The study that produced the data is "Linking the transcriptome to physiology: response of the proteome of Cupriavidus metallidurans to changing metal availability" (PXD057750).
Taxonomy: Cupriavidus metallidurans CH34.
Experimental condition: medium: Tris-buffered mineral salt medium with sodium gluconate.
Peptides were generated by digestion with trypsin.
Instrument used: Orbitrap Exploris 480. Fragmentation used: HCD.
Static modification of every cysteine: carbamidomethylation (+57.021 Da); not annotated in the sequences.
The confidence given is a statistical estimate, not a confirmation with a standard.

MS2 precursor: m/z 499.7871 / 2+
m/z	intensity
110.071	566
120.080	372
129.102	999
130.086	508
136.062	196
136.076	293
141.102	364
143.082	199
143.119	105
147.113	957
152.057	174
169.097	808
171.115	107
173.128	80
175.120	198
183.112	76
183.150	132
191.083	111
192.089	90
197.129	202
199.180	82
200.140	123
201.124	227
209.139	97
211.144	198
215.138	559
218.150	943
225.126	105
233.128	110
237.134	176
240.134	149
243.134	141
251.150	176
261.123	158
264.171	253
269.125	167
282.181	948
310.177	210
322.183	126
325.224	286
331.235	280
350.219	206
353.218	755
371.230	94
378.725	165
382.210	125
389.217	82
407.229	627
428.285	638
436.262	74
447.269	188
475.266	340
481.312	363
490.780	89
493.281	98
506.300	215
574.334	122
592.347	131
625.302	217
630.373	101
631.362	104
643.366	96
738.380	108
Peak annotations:
ion	m/z
y1 +K	147.113
y2 +Y	310.177
y3 +P	407.229
y4 +V	506.300
y5 +H	643.366
y5²⁺	322.183
y6²⁺ +L	378.725
b2 +EL	243.134
b4 +LH	493.281
b5 +V	592.347
y1-H2O	129.102
y1-NH3	130.086
y3-H2O	389.217
b2-H2O	225.126
b4-H2O	475.266
b5-H2O	574.334
a2	215.138
p-H2O²⁺	490.780
internal-LHV	350.219
internal-LHVP	447.269
Imm-H	110.071
Imm-Y	136.076
Hits:
#1 ELLHVPYK: firm, 99%
Modifications: none
Precursor mass error: -0.0 ppm
Intensity explained: 40%
Cleavages seen: 6 of 7
Protein's organism: Cupriavidus metallidurans
Order taken from the database: E1-L2